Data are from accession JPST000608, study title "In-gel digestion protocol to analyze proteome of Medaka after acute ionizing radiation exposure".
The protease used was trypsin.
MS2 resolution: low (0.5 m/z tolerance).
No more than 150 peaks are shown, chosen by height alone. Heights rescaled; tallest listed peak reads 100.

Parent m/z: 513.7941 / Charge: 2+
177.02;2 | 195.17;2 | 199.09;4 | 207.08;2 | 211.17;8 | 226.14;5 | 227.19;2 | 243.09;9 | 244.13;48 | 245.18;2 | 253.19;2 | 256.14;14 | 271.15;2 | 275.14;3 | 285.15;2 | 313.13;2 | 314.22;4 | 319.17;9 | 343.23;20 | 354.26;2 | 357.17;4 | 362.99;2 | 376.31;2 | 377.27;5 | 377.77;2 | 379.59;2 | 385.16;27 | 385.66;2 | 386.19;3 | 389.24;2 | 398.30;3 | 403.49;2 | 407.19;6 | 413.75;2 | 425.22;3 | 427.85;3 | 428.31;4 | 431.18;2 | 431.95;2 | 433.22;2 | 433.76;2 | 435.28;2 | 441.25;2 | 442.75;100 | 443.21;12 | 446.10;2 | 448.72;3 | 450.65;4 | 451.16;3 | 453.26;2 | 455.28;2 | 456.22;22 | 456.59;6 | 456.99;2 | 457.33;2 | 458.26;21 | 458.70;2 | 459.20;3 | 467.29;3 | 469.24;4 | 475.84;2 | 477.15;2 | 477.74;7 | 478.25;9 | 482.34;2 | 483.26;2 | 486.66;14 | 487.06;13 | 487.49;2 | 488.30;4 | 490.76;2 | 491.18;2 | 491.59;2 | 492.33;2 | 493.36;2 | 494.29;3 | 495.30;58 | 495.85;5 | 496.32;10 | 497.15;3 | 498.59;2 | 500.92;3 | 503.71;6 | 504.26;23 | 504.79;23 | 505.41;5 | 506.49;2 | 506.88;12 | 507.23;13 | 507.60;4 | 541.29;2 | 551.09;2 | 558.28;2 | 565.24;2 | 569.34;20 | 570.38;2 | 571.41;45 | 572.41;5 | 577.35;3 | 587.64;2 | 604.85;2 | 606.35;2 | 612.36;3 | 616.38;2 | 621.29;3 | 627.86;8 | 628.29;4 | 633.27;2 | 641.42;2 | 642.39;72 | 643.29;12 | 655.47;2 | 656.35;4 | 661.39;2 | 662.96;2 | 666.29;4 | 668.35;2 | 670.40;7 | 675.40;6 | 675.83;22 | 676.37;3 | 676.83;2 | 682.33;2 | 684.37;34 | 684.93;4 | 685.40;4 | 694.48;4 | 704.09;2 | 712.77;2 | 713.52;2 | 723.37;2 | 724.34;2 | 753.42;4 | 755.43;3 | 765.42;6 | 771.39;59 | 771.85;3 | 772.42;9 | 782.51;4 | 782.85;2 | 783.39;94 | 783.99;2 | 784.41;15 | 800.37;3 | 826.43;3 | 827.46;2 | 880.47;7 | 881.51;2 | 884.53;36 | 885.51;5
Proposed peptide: AALEAIDVPK
Certainty: 0.99
Next best: none found
Monoisotopic mass: 1025.5757 Da | Precursor error: -2.0 ppm | Bonds covered: 9 of 9 | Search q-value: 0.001 | Order not fixed by the main ion series: none
Assigned peaks:
226.14,y2-H2O
244.13,y2
256.14,b3
343.23,y3
357.17,a4
385.16,b4
441.25,y4-NH3
442.75,y8^2
456.22,b5
458.26,y4
478.25,y9^2
504.79,prec-H2O^2
569.34,b6
570.38,b6 13C
571.41,y5
572.41,y5 13C
642.39,y6
643.29,y6 13C
684.37,b7
753.42,y7-H2O
765.42,b8-H2O
771.39,y7
783.39,b8
880.47,b9
881.51,b9 13C
884.53,y8
885.51,y8 13C